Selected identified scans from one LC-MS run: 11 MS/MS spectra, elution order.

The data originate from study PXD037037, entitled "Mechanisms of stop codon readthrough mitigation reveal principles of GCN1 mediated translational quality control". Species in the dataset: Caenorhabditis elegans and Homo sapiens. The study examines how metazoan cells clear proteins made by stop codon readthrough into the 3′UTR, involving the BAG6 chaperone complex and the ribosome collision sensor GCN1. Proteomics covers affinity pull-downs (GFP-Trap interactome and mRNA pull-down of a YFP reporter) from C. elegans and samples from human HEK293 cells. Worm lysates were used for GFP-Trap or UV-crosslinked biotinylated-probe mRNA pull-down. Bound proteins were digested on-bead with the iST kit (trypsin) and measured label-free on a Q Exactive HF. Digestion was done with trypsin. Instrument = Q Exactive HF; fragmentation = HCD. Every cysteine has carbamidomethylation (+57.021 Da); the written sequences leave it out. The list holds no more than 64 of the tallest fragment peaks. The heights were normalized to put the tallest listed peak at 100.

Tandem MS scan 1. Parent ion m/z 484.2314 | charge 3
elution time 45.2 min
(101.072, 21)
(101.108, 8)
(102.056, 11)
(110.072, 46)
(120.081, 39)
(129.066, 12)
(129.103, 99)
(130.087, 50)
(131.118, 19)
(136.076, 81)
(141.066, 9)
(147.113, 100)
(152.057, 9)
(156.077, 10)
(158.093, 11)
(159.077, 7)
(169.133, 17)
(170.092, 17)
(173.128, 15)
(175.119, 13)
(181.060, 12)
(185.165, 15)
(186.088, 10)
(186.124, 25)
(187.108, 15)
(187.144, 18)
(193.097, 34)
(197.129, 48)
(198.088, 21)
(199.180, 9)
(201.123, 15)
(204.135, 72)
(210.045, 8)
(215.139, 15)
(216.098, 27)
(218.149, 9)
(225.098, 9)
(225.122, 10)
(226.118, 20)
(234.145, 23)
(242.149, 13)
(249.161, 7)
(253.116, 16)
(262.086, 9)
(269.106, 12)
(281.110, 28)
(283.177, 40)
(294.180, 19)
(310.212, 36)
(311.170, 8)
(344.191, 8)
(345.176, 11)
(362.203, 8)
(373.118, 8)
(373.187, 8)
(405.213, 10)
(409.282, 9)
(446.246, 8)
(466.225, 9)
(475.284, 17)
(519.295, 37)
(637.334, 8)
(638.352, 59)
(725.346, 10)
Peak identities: 147.113: y1+; 129.103: y1-H2O+; 136.076: immonium Y; 130.087: y1-NH3+; 110.072: immonium H; 120.081: immonium F; 519.295: y4+; 101.072: immonium Q; 294.180: y2+; 242.149: b2+; 102.056: immonium E; 225.122: b2-NH3+; 405.213: y3-NH3+; 466.225: y7-NH3++; 373.187: internal PQF; 101.108: immonium K
Potential peptides: {"IQNM[Oxidation]YEHPQFK": 0.90}
Mods: oxidation on M4; Error: +0.9 ppm; Intensity explained: 40%; Cleavages seen: 4 of 10; Protein: ABC transporter, class E (abce-1, Q9U2K8); Taxon: Caenorhabditis elegans; Residues the ladder does not order: I1-Q2, N3-H7, P8-Q9

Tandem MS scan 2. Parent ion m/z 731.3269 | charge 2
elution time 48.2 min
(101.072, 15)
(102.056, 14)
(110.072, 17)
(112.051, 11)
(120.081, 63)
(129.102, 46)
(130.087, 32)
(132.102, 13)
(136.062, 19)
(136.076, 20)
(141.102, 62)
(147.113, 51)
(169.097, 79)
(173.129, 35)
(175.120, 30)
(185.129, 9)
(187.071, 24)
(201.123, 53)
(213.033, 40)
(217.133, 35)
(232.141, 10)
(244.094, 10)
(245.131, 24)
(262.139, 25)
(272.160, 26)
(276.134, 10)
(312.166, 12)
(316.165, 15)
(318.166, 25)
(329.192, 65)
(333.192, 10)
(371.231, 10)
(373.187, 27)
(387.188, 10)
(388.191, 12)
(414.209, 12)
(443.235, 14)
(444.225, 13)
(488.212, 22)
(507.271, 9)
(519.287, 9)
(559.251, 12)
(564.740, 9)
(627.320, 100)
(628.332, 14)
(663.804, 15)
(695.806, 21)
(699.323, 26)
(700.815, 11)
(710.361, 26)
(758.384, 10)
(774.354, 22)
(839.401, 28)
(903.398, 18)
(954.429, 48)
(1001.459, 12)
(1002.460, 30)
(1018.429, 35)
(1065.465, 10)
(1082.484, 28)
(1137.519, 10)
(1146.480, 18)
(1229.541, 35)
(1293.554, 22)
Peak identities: 627.320: y6+; 169.097: b2+; 329.192: y3+; 120.081: immonium F; 141.102: a2+; 954.429: y9-CH4SO+; 1018.429: y9+; 175.120: y1+; 1082.484: y10-CH4SO+; 839.401: y8-CH4SO+; 373.187: internal PFQ; 699.323: precursor-CH4SO++; 710.361: y7-CH4SO+; 1293.554: y11+; 488.212: internal PFQD; 774.354: y7+; 695.806: y12++; 1146.480: y10+; 903.398: y8+; 316.165: b3+; 101.072: immonium Q; 663.804: y12-CH4SO++; 443.235: y4+; 102.056: immonium E; 444.225: b4+; 559.251: b5+; 312.166: y3-NH3+; 232.141: y2+; 564.740: y10-H2O++
Potential peptides: {"APFQDEM[Oxidation]PSNPGR": 0.99}
Mods: oxidation on M7; Error: +2.6 ppm; Intensity explained: 54%; Cleavages seen: 11 of 12; Protein: Transmembrane matrix receptor MUP-4 (mup-4, Q21281); Taxon: Caenorhabditis elegans; Residues the ladder does not order: P8-S9

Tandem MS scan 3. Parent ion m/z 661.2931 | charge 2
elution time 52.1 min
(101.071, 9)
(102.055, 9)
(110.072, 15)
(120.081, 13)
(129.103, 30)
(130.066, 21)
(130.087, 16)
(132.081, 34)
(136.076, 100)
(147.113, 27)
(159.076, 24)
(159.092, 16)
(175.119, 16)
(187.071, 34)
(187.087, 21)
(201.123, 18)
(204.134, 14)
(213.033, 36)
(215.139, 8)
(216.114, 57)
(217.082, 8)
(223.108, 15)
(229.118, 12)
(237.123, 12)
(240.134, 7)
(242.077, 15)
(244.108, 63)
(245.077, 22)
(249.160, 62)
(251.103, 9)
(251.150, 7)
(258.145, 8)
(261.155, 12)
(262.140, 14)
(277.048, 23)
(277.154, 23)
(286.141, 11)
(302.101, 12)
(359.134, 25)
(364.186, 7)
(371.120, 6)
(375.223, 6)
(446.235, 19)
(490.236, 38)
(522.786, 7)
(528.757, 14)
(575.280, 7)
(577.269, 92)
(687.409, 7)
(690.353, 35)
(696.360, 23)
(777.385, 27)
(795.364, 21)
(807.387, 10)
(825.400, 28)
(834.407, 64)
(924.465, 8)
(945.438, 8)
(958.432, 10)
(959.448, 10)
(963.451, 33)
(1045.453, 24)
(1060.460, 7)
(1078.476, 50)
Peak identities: 577.269: y7+; 834.407: y10+; 244.108: b2+; 216.114: a2+; 1078.476: y12+; 490.236: y6+; 690.353: y8+; 963.451: y11+; 777.385: y9+; 359.134: b3+; 159.092: immonium W; 175.119: y1+; 302.101: internal DEG; 102.055: immonium E; 945.438: y11-H2O+; 258.145: internal GSI; 240.134: internal GSI-H2O; 1060.460: y12-H2O+
Potential peptides: {"GWDEGSISGGGSGR": 0.99}
Mods: none; Error: +1.7 ppm; Intensity explained: 39%; Cleavages seen: 8 of 13; Protein: ALG-1 (ain-2, H2KY58); Taxon: Caenorhabditis elegans; Residues the ladder does not order: G1-W2, G9-G13

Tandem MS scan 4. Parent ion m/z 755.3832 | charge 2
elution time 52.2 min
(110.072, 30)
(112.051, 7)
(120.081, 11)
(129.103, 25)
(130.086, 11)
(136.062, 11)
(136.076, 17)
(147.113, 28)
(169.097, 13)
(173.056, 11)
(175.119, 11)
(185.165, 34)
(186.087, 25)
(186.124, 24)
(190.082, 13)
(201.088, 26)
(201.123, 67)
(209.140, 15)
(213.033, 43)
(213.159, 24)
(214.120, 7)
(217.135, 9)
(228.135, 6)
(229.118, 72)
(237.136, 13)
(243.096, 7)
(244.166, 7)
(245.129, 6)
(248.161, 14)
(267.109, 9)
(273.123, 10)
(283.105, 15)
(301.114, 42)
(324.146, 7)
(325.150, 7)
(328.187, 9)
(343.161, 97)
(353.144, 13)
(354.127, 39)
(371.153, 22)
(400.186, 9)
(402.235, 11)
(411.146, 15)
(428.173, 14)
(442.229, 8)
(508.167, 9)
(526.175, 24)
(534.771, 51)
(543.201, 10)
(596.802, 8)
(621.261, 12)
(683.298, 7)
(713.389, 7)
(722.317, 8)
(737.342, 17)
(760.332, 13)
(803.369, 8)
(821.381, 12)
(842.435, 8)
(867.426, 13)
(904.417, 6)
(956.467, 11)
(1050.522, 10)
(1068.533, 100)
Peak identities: 1068.533: y9+; 343.161: b3+; 229.118: b2+; 201.123: a2+; 534.771: y9++; 110.072: immonium H; 147.113: y1+; 129.103: y1-H2O+; 186.124: internal NV-CO; 248.161: y2+; 621.261: internal PEEHQ; 130.086: y1-NH3+; 1050.522: y9-H2O+; 267.109: internal EH; 442.229: b4+; 842.435: y7+; 713.389: y6+; 325.150: b3-H2O+; 214.120: internal NV; 228.135: internal LN
Potential peptides: {"DLNVPEEHQTVTK": 0.99}
Mods: none; Error: +3.2 ppm; Intensity explained: 48%; Cleavages seen: 7 of 12; Protein: Ubiquitin carboxyl-terminal hydrolase cyk-3 (cyk-3, Q8WT44); Taxon: Caenorhabditis elegans; Residues the ladder does not order: D1-L2, P5-E6, H8-V11

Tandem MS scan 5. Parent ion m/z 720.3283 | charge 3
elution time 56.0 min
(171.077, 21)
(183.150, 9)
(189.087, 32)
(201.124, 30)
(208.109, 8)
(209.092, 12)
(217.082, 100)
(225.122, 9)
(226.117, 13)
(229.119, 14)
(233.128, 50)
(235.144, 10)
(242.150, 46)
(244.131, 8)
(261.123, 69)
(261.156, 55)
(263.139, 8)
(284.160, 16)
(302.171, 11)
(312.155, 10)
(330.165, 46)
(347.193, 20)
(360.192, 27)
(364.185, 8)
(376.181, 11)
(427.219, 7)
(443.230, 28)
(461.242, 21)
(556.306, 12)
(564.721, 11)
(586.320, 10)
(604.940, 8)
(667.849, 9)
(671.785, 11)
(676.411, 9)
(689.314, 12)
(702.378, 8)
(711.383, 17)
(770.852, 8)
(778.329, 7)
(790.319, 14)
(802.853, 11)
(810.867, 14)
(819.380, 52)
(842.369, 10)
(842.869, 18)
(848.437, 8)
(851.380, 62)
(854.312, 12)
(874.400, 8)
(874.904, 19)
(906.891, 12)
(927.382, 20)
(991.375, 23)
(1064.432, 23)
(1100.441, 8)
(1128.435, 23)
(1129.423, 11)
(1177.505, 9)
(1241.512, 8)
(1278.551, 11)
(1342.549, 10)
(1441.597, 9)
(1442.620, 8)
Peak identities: 217.082: b2+; 851.380: y14++; 261.156: y2+; 819.380: y14-CH4SO++; 330.165: b3+; 189.087: a2+; 360.192: internal PYV; 1128.435: y9+; 991.375: y8+; 1064.432: y9-CH4SO+; 461.242: internal PYVT; 842.869: y14-NH3++; 711.383: internal PYVTIH; 790.319: y7-CH4SO+; 906.891: y15-NH3++; 854.312: y7+; 671.785: y11++; 302.171: a3+; 376.181: y3+; 802.853: y13++; 564.721: y9++; 1342.549: y11+; 842.369: y14-H2O++; 312.155: b3-H2O+; 244.131: y2-NH3+; 770.852: y13-CH4SO++; 364.185: internal YVT; 1241.512: y10+
Potential peptides: {"TDIQPYVTIHHNCGM[Oxidation]DNK": 0.99}
Mods: oxidation on M15; Error: +2.7 ppm; Intensity explained: 53%; Cleavages seen: 11 of 17; Protein: Transthyretin-like family protein (ttr-48, Q23378); Taxon: Caenorhabditis elegans; Residues the ladder does not order: T1-D2, Y6-V7, N12-M15, N17-K18

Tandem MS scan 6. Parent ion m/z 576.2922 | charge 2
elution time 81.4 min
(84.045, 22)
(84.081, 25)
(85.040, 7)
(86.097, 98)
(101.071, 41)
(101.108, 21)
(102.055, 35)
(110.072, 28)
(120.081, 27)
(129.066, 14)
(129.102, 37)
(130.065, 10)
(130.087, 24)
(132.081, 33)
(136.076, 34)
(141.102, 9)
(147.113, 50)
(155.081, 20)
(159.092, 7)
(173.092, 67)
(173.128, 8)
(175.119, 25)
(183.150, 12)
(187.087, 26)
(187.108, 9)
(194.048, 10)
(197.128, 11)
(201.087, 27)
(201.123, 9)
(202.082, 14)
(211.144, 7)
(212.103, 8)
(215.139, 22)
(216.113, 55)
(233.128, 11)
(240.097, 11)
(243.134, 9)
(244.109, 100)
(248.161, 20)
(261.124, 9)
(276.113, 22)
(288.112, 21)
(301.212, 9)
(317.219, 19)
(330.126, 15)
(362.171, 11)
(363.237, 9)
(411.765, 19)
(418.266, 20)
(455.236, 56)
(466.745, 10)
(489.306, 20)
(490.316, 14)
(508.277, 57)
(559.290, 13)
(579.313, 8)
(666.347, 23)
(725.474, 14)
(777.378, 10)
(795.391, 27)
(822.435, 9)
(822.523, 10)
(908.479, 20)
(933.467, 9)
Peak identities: 244.109: b2+; 86.097: immonium L/I; 508.277: y4+; 216.113: a2+; 147.113: y1+; 129.102: y1-H2O+; 102.055: immonium E; 136.076: immonium Y; 795.391: y7+; 84.081: immonium K-NH3; 130.087: y1-NH3+; 666.347: y6+; 84.045: immonium E-H2O; 101.108: immonium K; 248.161: y2+; 908.479: y8+; 362.171: internal PYT; 777.378: y7-H2O+; 579.313: y5+; 159.092: immonium W
Potential peptides: {"GWIESAPYTK": 0.99}
Mods: none; Error: +3.4 ppm; Intensity explained: 47%; Cleavages seen: 7 of 9; Protein: Large ribosomal subunit protein bL28m (mrpl-28, O76606); Taxon: Caenorhabditis elegans; Residues the ladder does not order: G1-W2, P7-Y8

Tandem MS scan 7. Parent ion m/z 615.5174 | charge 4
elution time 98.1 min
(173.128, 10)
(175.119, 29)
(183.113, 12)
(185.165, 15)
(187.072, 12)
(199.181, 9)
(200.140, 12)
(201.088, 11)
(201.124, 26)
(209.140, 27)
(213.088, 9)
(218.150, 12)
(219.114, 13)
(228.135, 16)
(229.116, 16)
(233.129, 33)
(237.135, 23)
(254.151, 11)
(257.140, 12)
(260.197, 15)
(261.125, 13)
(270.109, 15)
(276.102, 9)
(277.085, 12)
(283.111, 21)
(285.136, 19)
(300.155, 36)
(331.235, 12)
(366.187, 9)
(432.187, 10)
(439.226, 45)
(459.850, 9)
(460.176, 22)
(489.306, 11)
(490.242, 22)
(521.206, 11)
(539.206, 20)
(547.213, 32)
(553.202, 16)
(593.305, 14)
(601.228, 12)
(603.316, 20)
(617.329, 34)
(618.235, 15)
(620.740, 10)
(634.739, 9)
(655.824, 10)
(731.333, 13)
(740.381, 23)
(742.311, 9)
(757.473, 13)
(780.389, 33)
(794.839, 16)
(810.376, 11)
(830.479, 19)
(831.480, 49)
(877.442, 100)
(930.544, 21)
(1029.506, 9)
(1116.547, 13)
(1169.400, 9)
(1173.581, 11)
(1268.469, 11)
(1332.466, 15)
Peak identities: 877.442: y8+; 439.226: y8++; 300.155: internal DAI; 617.329: y6+; 780.389: y7+; 547.213: internal PYGND; 283.111: a2+; 260.197: y2+; 1332.466: b10+; 331.235: y3+; 1268.469: b10-CH4SO+; 432.187: internal PYGN; 1169.400: b9+
Potential peptides: {"M[Oxidation]YM[Oxidation]SEHGDWYHIPYGNDAIK": 0.90}
Mods: oxidation on M1 and oxidation on M3; Error: +1.9 ppm; Intensity explained: 32%; Cleavages seen: 7 of 19; Protein: protein-disulfide reductase (C32D5.8, Q65ZJ7); Taxon: Caenorhabditis elegans; Residues the ladder does not order: M1-W9, H11-I12, G15-D17, I19-K20

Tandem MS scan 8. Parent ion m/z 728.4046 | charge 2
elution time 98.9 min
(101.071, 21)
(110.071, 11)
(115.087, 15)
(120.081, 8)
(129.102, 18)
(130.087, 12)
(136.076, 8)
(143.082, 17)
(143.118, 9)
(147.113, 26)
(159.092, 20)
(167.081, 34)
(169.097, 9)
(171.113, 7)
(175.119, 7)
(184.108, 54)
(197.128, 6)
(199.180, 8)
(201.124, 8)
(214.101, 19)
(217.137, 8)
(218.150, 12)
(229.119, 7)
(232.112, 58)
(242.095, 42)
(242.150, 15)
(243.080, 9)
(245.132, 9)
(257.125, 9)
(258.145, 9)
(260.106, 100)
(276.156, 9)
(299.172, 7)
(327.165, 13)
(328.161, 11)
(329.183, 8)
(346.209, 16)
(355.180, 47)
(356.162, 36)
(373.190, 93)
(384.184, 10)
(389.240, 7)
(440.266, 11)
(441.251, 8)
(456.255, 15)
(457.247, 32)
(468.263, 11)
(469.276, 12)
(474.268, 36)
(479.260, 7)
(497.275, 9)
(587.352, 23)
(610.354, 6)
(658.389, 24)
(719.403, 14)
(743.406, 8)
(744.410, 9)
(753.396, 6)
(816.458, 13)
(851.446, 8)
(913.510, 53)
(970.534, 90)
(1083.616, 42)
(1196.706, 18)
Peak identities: 260.106: b2+; 373.190: b3+; 970.534: y10+; 232.112: a2+; 913.510: y9+; 355.180: b3-H2O+; 1083.616: y11+; 242.095: b2-H2O+; 356.162: b3-NH3+; 474.268: y4+; 147.113: y1+; 658.389: y6+; 587.352: y5+; 101.071: a1+; 1196.706: y12+; 129.102: y1-H2O+; 143.082: internal AA; 346.209: y3+; 242.150: internal IQ; 115.087: internal AA-CO; 456.255: y4-H2O+; 719.403: precursor-H2O++; 816.458: y8+; 327.165: internal PSAA; 130.087: y1-NH3+; 218.150: y2+; 328.161: internal QQA; 468.263: b4-H2O+; 243.080: b2-NH3+; 245.132: internal ML; 143.118: internal LG-CO; 257.125: internal QQ; 329.183: y3-NH3+; 201.124: y2-NH3+; 217.137: internal ML-CO; 851.446: b9-H2O+; 171.113: internal LG
Potential peptides: {"QMLLGPSAAIQQAK": 0.99}
Mods: none; Error: +2.1 ppm; Intensity explained: 74%; Cleavages seen: 11 of 13; Protein: Mitochondrial import receptor subunit TOM22 homolog (tomm-22, O17287); Taxon: Caenorhabditis elegans; Residues the ladder does not order: Q1-M2, S7-A8

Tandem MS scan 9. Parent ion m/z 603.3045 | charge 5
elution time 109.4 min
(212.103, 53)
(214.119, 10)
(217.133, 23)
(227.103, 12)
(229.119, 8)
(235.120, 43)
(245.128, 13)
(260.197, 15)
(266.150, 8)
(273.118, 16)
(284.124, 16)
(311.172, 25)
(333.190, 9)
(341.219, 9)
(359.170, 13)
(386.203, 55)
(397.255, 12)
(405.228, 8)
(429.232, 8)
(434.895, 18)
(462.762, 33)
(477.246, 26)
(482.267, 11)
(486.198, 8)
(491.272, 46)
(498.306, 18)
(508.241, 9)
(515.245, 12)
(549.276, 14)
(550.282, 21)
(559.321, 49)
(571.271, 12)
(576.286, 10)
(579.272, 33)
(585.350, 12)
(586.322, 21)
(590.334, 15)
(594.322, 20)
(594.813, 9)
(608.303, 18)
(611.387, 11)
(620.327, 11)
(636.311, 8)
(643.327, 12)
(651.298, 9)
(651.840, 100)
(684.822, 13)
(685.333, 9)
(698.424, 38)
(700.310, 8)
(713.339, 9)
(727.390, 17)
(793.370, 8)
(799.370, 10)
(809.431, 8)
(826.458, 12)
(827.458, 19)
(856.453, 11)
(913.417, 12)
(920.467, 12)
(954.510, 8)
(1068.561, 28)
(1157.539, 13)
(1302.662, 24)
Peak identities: 651.840: y11++; 1068.561: y9+; 477.246: y4+; 311.172: internal PNV; 1302.662: y11+; 434.895: y11+++; 727.390: y6+; 590.334: y5+; 359.170: internal PFN; 826.458: y7+; 643.327: y11-NH3++; 920.467: y16++; 856.453: y15++; 214.119: a3+; 576.286: internal PHNQV; 333.190: y2+; 651.298: b12++; 954.510: y8+; 486.198: b5-NH3+; 809.431: y7-NH3+
Potential peptides: {"SGPFNVEAHYAQPNVVPHNQVHIGSWK": 0.90}
Mods: none; Error: +2.3 ppm; Intensity explained: 32%; Cleavages seen: 10 of 26; Protein: Heat shock protein 110 (hsp-110, Q05036); Taxon: Caenorhabditis elegans; Residues the ladder does not order: S1-A11, P13-V16, P17-H18, G24-S25, W26-K27

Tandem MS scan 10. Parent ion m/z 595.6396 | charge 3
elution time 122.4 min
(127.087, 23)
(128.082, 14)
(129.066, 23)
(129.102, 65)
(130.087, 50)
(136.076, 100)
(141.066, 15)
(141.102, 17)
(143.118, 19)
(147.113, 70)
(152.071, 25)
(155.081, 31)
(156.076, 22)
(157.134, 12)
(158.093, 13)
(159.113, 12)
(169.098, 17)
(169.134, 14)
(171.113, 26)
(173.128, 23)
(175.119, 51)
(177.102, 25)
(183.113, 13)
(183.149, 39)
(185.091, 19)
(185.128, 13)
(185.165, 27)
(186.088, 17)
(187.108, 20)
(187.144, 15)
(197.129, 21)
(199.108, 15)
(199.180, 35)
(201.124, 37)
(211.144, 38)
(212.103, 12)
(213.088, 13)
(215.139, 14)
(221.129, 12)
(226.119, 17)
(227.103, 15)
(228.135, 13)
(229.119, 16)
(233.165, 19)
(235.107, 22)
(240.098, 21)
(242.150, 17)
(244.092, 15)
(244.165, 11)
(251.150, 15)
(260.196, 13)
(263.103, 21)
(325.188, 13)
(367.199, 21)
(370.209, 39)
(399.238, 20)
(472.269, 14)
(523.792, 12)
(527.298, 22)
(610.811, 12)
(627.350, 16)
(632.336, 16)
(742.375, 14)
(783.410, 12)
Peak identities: 136.076: immonium Y; 147.113: y1+; 129.102: y1-H2O+; 130.087: y1-NH3+; 127.087: b2-NH3++; 527.298: b4+; 367.199: y3+; 399.238: b3+; 627.350: y5+; 742.375: y6+; 783.410: b6+
Potential peptides: {"RLEQQQM[Oxidation]LDFIGYK": 0.99}
Mods: oxidation on M7; Error: +2.4 ppm; Intensity explained: 28%; Cleavages seen: 7 of 13; Protein: Glycine cleavage system P protein (gldc-1, Q21962); Taxon: Caenorhabditis elegans; Residues the ladder does not order: R1-E3, M7-L8, F10-I11, G12-Y13

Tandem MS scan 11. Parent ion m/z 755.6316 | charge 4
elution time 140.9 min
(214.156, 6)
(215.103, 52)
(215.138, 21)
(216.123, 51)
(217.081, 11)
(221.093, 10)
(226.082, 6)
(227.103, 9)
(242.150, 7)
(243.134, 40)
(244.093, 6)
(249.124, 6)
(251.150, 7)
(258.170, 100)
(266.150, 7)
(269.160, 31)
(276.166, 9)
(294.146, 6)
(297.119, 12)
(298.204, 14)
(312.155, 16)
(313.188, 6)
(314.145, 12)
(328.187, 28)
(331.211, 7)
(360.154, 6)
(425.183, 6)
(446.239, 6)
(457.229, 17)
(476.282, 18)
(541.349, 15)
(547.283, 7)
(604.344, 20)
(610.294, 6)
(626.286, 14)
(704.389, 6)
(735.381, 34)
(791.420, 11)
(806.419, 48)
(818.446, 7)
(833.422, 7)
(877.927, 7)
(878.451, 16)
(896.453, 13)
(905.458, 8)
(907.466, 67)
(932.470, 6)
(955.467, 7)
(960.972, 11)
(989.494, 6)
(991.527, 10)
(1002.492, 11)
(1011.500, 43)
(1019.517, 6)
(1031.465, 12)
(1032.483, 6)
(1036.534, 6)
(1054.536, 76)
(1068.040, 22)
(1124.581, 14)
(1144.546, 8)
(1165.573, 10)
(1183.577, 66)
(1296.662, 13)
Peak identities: 1011.500: y18++; 269.160: y2+; 1068.040: y19++; 878.451: y8+; 312.155: b3-H2O+; 1124.581: y20++; 626.286: b6-H2O+; 896.453: y16++; 960.972: y17++; 217.081: b2+; 791.420: y7+; 1002.492: y18-H2O++; 991.527: y9+; 251.150: y2-H2O+; 704.389: y6+
Potential peptides: {"ESLENAQLITEETDRLADISSGQHLHI": 0.90}
Mods: none; Error: +2.6 ppm; Intensity explained: 20%; Cleavages seen: 11 of 26; Protein: V-type proton ATPase 116 kDa subunit a 4 (vha-7, B2MZD0); Taxon: Caenorhabditis elegans; Residues the ladder does not order: E1-S2, L3-Q7, E12-D18, G22-L25, H26-I27